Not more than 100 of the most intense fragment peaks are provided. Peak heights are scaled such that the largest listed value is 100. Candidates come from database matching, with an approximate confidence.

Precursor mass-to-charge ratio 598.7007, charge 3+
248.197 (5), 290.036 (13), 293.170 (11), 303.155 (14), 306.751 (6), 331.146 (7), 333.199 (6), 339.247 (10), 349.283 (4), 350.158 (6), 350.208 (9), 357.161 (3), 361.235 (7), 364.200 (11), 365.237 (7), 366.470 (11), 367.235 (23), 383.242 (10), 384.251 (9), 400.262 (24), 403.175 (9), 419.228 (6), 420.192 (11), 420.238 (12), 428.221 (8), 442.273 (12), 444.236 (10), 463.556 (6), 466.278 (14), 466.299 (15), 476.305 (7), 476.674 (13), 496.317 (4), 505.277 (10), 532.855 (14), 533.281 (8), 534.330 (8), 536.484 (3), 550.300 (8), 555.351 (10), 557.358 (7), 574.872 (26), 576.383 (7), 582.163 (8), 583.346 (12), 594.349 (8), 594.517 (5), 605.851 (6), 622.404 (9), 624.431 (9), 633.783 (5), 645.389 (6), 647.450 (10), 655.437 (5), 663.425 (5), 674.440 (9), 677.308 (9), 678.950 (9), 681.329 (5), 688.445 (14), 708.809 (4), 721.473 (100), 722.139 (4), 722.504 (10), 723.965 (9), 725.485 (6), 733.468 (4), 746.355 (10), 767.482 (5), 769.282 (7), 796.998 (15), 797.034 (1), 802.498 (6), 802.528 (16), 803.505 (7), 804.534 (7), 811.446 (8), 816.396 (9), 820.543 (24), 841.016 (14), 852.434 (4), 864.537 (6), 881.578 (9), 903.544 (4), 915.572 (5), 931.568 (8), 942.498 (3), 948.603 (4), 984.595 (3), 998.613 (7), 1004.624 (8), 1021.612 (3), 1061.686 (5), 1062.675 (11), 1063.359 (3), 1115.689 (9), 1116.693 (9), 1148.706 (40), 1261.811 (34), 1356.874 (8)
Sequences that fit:
#1 NSFALLSLQVPLKHVK | near certain, 99%
Molecular formula: C84H140N22O21; Monoisotopic mass: 1793.0563 Da; Error: +13.3 ppm; Share of listed intensity explained: 37%; Bonds covered: 10 of 15; Observed mass: 1793.080 Da
Matched peaks: 331.146 is b3-H2O, 361.235 is y6++, 383.242 is y3, 419.228 is SFAL internal, 420.192 is b4, 466.299 is y8-NH3++, 505.277 is a5, 533.281 is b5, 574.872 is y10++, 622.404 is y11-H2O++, 624.431 is y5, 678.950 is y12-H2O++, 721.473 is y6, 796.998 is y14++, 803.505 is y7-NH3, 820.543 is y7, 931.568 is y8-NH3, 948.603 is y8, 1061.686 is y9, 1148.706 is y10, 1261.811 is y11, 1356.874 is y12-H2O

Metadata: The enzyme used for digestion was trypsin.